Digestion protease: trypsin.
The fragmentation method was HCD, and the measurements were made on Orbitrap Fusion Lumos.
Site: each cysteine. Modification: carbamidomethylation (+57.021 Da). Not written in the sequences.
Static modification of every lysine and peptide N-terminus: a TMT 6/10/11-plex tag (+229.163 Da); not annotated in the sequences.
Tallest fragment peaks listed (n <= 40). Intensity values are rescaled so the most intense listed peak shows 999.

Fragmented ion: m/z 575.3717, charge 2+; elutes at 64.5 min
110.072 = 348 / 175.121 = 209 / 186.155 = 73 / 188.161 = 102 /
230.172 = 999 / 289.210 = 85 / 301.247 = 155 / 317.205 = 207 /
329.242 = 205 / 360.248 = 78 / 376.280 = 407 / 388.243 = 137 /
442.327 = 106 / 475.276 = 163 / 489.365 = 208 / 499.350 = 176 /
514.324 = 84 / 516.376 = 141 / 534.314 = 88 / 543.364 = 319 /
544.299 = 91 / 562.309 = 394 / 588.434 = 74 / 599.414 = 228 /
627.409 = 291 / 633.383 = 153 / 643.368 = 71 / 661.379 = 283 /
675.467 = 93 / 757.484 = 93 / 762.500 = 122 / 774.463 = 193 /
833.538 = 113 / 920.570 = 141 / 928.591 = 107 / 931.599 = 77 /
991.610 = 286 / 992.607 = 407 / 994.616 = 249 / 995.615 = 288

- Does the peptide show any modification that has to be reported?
  No reportable modification.

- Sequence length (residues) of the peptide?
  It has 7 residues.

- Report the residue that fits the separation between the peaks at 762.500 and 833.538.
  Peak-to-peak difference 71.038; matches alanine (A), residue mass 71.037.

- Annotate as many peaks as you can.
    230.172 cleaved tag
  289.210 a1
  317.205 b1
  360.248 a2
  376.280 y1
  388.243 b2
  475.276 b3
  489.365 y2
  534.314 a4
  544.299 b4-H2O
  562.309 b4
  588.434 y3
  633.383 a5
  643.368 b5-H2O
  661.379 b5
  675.467 y4
  762.500 y5
  774.463 b6
  833.538 y6

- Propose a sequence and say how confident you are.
  SASSVLK (99%)

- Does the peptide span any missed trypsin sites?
  Zero missed sites.